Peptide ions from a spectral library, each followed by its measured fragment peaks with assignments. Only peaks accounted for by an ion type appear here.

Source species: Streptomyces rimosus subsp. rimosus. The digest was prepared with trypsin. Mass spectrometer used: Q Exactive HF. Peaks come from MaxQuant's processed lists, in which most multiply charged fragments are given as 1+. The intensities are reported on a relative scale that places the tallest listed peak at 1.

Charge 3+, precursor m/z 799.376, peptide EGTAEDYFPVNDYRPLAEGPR
173.092 ... 0.046 <TA internal>
175.120 ... 0.069 <y1>
201.087 ... 0.058 <AE internal>
270.109 ... 0.154 <b3-H2O>
288.119 ... 0.077 <b3>
316.114 ... 0.054 <AED internal>
329.194 ... 0.157 <y3>
341.146 ... 0.112 <b4-H2O>
470.189 ... 0.052 <b5-H2O>
585.218 ... 0.061 <b6-H2O>
739.411 ... 0.109 <y7>
1058.578 ... 0.538 <y9>
1155.583 ... 0.056 <y10-H2O>
1287.646 ... 0.045 <y11>
1466.742 ... 0.165 <y13-NH3>
1483.767 ... 1.000 <y13>
1613.811 ... 0.065 <y14-NH3>
1630.836 ... 0.649 <y14>
1793.899 ... 0.735 <y15>
1908.927 ... 0.851 <y16>
2019.959 ... 0.108 <y17-H2O>
2037.970 ... 0.533 <y17>
2109.007 ... 0.308 <y18>
Probability correct: 0.99

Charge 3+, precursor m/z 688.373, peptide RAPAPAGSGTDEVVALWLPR
159.092 ... 0.087 <immonium W>
175.120 ... 0.204 <y1>
226.119 ... 0.087 <PAG internal>
245.077 ... 0.124 <DE internal>
255.146 ... 0.169 <y2-NH3>
272.173 ... 0.387 <y2>
344.146 ... 0.074 <DEV internal>
385.258 ... 0.276 <y3>
396.237 ... 0.335 <b4>
546.759 ... 0.099 <b12-H2O 2+>
564.328 ... 0.183 <b6>
571.338 ... 0.729 <y4>
621.355 ... 0.124 <b7>
654.832 ... 0.077 <b14 2+>
684.421 ... 0.541 <y5>
708.383 ... 0.137 <b8>
755.459 ... 0.886 <y6>
765.397 ... 0.096 <b9>
854.527 ... 0.876 <y7>
953.596 ... 0.202 <y8>
963.466 ... 0.120 <b11-H2O>
981.478 ... 0.369 <b11>
1110.521 ... 1.000 <b12>
1181.597 ... 0.069 <a13>
1191.576 ... 0.068 <b13-H2O>
1197.669 ... 0.096 <y10>
1209.590 ... 0.580 <b13>
1379.694 ... 0.150 <b15>
Probability correct: 0.99